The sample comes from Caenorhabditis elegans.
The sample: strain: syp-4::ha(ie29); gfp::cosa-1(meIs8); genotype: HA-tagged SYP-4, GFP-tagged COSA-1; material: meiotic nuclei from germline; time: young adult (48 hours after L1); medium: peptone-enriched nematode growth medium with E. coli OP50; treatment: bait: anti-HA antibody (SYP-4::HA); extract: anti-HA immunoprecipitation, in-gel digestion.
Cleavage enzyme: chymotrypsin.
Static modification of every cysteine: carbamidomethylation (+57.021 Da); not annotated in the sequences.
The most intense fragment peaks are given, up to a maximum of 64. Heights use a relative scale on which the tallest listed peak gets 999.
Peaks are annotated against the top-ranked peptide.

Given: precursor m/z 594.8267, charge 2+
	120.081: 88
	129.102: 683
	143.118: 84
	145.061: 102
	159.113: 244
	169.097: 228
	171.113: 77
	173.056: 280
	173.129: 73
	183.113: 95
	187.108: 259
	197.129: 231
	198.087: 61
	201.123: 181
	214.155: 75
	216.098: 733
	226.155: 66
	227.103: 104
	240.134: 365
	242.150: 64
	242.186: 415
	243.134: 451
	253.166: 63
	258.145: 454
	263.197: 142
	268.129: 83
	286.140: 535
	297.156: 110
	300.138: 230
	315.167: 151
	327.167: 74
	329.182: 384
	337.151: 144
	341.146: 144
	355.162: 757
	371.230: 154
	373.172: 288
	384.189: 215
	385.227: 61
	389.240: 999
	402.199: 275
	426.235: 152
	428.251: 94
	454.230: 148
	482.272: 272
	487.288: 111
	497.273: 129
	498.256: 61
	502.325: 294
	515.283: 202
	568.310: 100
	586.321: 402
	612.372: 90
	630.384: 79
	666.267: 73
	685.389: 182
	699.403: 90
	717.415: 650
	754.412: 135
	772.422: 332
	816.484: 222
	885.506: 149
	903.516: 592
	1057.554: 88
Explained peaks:
143.118: internal GL-28
145.061: a2
159.113: internal SV-28
169.097: internal SV-18
171.113: internal GL
173.056: b2
173.129: internal LS-28
183.113: internal LS-18
187.108: internal SV
198.087: internal SQ-18
201.123: internal LS
214.155: internal QI-28
216.098: internal SQ
242.150: internal QI
242.186: internal IK
243.134: y2-18
258.145: a3
268.129: b3-18
286.140: b3
297.156: internal VSQ-18
315.167: internal VSQ
329.182: internal SQI
355.162: b4-18
371.230: y3-18
373.172: b4
389.240: y3
402.199: internal SVSQ
428.251: internal VSQI
454.230: b5-18
502.325: y4
586.321: precursor-17^2
612.372: y5-18
630.384: y5
699.403: y6-18
717.415: y6
816.484: y7
885.506: y8-18
903.516: y8
1057.554: b10
Candidate peptides: {"DGLSVSQIKEL": "99%"}
Modifications: none
Formula: C51H89N13O19
Monoisotopic mass: 1187.6398 Da
Matched intensity: 71%
Backbone bonds with an ion: 8 of 10
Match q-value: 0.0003
From protein: Endoplasmin homolog (enpl-1, Q22235)
Position in protein: 47-57
Taxon: Caenorhabditis elegans
Precursor neutral mass: 1187.639 Da
Order taken from the database: D1-G2, K9-E10